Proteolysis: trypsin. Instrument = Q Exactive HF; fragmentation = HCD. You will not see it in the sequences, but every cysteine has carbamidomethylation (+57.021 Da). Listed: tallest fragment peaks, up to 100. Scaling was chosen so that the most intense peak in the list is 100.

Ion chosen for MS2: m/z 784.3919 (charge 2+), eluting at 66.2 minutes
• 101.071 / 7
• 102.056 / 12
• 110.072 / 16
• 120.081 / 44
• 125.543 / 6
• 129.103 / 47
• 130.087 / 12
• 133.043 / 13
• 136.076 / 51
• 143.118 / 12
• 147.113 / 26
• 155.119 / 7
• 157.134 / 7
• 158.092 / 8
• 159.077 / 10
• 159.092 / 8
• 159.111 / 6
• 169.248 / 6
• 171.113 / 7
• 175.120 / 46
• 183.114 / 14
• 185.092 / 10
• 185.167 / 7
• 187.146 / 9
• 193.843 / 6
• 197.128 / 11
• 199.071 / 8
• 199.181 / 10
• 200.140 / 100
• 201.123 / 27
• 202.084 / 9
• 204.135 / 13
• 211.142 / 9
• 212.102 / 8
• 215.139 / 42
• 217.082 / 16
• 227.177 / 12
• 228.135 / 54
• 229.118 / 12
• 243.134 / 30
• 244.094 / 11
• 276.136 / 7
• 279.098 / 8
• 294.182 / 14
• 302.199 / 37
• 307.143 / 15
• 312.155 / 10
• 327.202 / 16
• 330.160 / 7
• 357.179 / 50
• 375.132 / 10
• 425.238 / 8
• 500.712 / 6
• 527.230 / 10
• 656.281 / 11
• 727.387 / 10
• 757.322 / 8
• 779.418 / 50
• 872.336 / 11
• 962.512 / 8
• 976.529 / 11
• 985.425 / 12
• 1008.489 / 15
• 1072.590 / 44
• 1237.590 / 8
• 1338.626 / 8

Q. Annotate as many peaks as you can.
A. 147.113 = y1 +K; 307.143 = y2 +C; 527.230 = y4 +GY; 656.281 = y5 +E; 757.322 = y6 +T; 872.336 = y7 +D; 985.425 = y8 +I; 243.134 = b2 +LE; 357.179 = b3 +N; 129.103 = y1-H2O; 130.087 = y1-NH3; 215.139 = a2; 102.056 = Imm-E; 133.043 = Imm-C(cam); 136.076 = Imm-Y

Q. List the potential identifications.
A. LENILIDTEGYCK (very likely, 90%)

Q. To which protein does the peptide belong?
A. Uncharacterized protein (PHATRDRAFT_3730, B7G4C0), residues 135 to 147.

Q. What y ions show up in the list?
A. y1, y2, y4, y5, y6, y7 and y8.

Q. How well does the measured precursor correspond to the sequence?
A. +5.9 ppm, based on a calculated m/z of 784.3873.

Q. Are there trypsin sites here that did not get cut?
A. No.